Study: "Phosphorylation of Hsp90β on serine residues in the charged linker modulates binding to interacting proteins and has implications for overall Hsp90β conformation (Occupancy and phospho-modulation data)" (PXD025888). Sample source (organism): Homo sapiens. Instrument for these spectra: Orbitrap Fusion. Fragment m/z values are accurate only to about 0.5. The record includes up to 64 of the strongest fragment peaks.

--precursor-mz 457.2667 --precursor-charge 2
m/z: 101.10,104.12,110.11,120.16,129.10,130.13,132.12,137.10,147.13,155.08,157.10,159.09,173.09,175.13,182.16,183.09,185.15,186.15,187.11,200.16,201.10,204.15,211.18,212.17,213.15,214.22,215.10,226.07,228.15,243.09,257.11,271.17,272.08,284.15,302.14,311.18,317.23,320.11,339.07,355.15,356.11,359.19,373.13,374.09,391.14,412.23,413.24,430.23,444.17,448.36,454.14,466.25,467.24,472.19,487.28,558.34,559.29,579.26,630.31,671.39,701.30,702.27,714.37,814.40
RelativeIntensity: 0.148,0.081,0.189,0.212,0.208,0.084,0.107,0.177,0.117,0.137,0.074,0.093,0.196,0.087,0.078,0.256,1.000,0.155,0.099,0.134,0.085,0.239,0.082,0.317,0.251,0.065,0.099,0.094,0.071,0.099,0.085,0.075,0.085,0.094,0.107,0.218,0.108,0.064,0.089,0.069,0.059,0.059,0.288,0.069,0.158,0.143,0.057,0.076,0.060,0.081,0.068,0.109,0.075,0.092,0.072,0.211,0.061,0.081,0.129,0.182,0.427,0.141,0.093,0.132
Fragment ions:
155.08 → y1 +K(+8)
212.17 → y2 +G
311.18 → y3 +V
412.23 → y4 +T
630.31 → y6 +AM(ox)
701.30 → y7 +A
814.40 → y8 +I
213.15 → b2 +VI
284.15 → b3 +A
355.15 → b4 +A
137.10 → y1-H2O
271.17 → y5-H2O²⁺
185.15 → a2
448.36 → p-H2O²⁺
Possible identities:
1. VIAAM(ox)TVGK(+8) - 0.99
Modifications: oxidation on M5 and a heavy SILAC label on K9
Elemental formula: C33[13C]6H72N8[15N]2O12S
Precursor mass error: -0.6 ppm
Intensity explained: 36%